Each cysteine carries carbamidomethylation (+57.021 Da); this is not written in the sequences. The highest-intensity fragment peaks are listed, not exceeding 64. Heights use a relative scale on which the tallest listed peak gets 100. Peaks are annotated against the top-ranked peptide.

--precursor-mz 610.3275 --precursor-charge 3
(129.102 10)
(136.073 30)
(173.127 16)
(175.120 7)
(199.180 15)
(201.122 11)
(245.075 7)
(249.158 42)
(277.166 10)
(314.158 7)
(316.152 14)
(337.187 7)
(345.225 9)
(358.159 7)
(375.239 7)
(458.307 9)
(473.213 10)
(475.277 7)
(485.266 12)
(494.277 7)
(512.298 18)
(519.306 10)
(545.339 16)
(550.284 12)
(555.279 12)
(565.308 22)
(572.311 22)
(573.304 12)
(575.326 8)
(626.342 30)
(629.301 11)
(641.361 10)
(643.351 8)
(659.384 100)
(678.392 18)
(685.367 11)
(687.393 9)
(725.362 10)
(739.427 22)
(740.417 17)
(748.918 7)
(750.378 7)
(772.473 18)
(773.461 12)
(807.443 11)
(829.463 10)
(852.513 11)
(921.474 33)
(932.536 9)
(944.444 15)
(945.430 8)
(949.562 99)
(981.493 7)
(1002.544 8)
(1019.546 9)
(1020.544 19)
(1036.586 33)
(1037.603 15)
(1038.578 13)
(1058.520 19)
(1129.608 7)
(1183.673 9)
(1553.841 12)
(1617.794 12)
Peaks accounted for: y1 +R = 175.12, y3 +VT = 375.24, y4 +H = 512.30, y5 +N = 626.34, y6 +I = 739.43, y7 +I = 852.51, y8 +P = 949.56, y8^2 = 475.28, y9 +S = 1036.59, y10 +F = 1183.67, b14 = 1553.84, y4-H2O = 494.28, y8-NH3 = 932.54, b6-NH3 = 629.30, a2 = 249.16, immonium Y = 136.07
Best match: LYGPTNFSPIINHVTR, probability 0.99
PTMs: none
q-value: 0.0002

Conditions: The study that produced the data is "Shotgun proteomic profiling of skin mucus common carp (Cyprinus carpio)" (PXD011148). The analysed material came from Cyprinus carpio. Conditions of this sample: material: skin mucus; treatment: Ichthyophthirius multifiliis exposure by cohabitation; time: 1 day post-exposure; group: exposed 1 day. The sample was digested using trypsin. Instrument for these spectra: TripleTOF 5600.